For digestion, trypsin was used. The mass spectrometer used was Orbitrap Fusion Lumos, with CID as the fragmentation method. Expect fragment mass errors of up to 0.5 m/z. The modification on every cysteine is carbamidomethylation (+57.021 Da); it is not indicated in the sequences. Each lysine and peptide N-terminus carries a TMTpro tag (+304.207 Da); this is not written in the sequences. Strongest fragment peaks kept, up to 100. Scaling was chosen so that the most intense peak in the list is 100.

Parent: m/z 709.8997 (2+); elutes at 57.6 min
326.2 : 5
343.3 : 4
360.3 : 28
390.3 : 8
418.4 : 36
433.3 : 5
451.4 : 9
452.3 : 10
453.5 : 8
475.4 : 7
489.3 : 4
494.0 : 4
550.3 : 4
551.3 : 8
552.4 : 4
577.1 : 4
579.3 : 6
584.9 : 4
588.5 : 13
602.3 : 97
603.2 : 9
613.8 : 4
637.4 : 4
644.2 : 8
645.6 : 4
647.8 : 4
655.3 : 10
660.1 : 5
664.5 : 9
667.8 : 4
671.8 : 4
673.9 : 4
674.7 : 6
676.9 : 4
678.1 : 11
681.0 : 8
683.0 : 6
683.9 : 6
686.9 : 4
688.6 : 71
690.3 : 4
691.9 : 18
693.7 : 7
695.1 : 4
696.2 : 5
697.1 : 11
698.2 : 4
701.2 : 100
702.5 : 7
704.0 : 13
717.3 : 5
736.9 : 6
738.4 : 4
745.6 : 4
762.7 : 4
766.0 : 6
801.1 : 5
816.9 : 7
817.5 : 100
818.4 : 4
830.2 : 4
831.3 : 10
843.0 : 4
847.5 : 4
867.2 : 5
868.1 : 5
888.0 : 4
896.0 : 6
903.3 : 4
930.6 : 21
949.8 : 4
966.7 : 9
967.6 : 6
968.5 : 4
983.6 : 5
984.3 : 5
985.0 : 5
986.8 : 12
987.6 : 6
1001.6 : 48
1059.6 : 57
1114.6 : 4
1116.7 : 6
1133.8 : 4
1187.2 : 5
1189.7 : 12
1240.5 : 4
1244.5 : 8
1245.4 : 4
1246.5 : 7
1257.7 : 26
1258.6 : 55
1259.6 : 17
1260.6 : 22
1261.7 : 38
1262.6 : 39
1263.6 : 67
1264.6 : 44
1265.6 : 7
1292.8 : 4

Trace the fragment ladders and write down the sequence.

Precursor neutral mass is 1417.785 Da (m/z 709.8997, charge state 2+).

y ladder (C-terminus first), start = water + proton (19.018):
y 360.3: +341.3 = unidentified residues
y 489.3: +129.0 = E
y 602.3: +113.0 = L/I
y 717.3: +115.0 = D
y 1001.6: +284.3 = tentatively F + H, or H + M(+15.99), or Q + R, order unknown
Subtract the last y ion from the whole peptide (MH+): 417.2 = L/I with the terminal +304.21

Starting from a proton (1.007), the b series reads from the N-terminus:
b1 418.4: +417.4 = L/I with the terminal +304.21
b2 475.4: +57.0 = G
b3 588.5: +113.1 = L/I
b4 702.5: +114.0 = N
b5 817.5: +115.0 = D
b6 930.6: +113.1 = L/I
b7 1059.6: +129.0 = E
b8 1116.7: +57.1 = G
From the final b ion to the full peptide (MH+, water subtracted): 284.1 = tentatively F + H, or H + M(+15.99), or Q + R, order unknown

Partial sequence: LGLNDLEG[284.1 Da]. Mass does not tell L from I, so L stands for either.

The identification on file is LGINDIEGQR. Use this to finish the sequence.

QR accounts for the 284.1 gap (calc. 284.160).
Calculated mass 1417.785 Da; observed 1417.785 Da.

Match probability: 0.99
Peaks accounted for: y3 at 360.3, y4 at 489.3, y5 at 602.3, y6 at 717.3, y9 at 1001.6, b1 at 418.4, b2 at 475.4, b3 at 588.5, b4 at 702.5, b5 at 817.5, b6 at 930.6, b7 at 1059.6, b8 at 1116.7, y9-H2O at 983.6, a1 at 390.3, precursor-H2O²⁺ at 701.2, y5+i at 603.2, b5+i at 818.4